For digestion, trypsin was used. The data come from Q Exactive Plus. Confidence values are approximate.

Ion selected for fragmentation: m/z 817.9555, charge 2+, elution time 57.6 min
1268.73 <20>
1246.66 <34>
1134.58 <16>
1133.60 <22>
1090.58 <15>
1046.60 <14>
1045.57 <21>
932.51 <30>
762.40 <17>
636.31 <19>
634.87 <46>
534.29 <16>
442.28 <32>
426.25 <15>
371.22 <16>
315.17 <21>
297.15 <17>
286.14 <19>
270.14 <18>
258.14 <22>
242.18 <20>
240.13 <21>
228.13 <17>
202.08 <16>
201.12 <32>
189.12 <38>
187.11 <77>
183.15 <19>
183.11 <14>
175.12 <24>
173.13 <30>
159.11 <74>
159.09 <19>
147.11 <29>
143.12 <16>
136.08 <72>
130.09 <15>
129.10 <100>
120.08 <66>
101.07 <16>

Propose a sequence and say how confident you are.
{"LKEYIDGLLNSISVA": "99%"}

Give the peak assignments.
mz,ion
189.12,y2
242.18,b2
371.22,b3
534.29,b4
762.40,b6
932.51,b8
1045.57,b9
1246.66,b11
258.14,y3-18
286.14,int IDG
297.15,int LNS-18
315.17,int LNS
136.08,Imm-Y

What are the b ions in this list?
b2, b3, b4, b6, b8, b9 and b11.